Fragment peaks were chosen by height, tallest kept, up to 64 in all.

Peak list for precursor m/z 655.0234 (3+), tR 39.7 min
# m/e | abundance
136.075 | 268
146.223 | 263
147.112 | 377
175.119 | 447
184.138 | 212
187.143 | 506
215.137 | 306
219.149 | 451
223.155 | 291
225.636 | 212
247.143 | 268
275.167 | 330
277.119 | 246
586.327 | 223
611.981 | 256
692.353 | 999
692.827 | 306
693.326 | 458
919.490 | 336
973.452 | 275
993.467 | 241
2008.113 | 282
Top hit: LTKNEVLM(ox)VNIGSTATGAK
Est. probability: 90%
Not ruled out: -
Mods: oxidation on M8
Calculated monoisotopic mass: 1962.0456 Da
Share of listed intensity explained: 41%
Bond coverage: 6 of 18
Organism: Aspergillus brasiliensis
Precursor neutral mass: 1962.048 Da
Marked peaks: y1 (147.11), y3 (275.17), y8 (692.35), y10 (919.49), b2 (215.14), b5 (586.33), a2 (187.14)

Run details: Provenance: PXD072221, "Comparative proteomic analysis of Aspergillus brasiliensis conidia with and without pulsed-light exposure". Sample: Aspergillus brasiliensis CBS 101740. Digest: trypsin. Acquisition instrument: Q Exactive HF.